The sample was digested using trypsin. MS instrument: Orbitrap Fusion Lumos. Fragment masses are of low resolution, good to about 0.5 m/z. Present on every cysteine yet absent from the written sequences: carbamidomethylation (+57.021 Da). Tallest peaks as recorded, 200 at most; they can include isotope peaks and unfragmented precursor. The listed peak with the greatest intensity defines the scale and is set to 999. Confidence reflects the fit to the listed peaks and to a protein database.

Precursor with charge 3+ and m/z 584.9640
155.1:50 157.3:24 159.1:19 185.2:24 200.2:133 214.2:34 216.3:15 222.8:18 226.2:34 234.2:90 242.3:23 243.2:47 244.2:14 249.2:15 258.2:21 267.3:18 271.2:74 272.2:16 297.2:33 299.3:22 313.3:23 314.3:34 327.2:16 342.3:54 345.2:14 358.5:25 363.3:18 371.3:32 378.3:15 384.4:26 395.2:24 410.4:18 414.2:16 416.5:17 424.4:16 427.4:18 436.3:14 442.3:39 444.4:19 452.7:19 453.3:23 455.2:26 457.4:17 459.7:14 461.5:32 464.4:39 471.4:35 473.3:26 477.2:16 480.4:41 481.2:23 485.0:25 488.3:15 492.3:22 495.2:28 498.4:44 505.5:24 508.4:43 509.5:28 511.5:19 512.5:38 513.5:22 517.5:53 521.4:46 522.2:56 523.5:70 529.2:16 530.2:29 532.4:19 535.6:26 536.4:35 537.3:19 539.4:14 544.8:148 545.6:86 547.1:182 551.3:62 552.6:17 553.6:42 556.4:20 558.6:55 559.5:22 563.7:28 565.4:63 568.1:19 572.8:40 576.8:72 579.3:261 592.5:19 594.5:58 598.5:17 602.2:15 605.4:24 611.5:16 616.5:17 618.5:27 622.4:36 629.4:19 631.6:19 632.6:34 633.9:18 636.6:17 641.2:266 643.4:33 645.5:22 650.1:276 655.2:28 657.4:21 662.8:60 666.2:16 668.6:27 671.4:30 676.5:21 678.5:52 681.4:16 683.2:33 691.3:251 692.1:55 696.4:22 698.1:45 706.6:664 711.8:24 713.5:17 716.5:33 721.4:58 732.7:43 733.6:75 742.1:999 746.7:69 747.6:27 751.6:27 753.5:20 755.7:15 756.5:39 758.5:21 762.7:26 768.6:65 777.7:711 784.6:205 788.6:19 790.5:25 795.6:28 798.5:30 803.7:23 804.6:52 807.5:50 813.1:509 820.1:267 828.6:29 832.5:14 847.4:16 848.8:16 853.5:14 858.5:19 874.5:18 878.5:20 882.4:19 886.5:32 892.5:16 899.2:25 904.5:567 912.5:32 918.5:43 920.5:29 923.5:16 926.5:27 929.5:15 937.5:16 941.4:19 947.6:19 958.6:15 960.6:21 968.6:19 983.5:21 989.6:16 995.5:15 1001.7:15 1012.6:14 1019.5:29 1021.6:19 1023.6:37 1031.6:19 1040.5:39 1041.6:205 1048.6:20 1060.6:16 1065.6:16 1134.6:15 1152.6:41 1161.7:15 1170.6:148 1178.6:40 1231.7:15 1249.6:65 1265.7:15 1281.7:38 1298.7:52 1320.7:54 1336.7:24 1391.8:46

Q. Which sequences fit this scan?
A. {"GAAAALQEHPEITTESK": "99%"}

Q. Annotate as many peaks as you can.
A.
m/z 234.2: y2 +SK
m/z 678.5: y6
m/z 807.5: y7 +E
m/z 904.5: y8 +P
m/z 1041.6: y9 +H
m/z 1170.6: y10 +E
m/z 1298.7: y11 +Q
m/z 650.1: y11++
m/z 706.6: y12++ +L
m/z 742.1: y13++ +A
m/z 777.7: y14++ +A
m/z 813.1: y15++ +A
m/z 200.2: b3 +GAA
m/z 271.2: b4 +A
m/z 342.3: b5 +A
m/z 455.2: b6 +L
m/z 641.2: y11-H2O++ or y11-NH3++
m/z 579.3: parent-H2O+++

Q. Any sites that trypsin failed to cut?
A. Zero.

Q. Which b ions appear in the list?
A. b3, b4, b5 and b6.

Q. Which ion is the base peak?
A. The peak at m/z 742.1 belongs to y13++, i.e. the last 13 residues (ALQEHPEITTESK), charge 2+.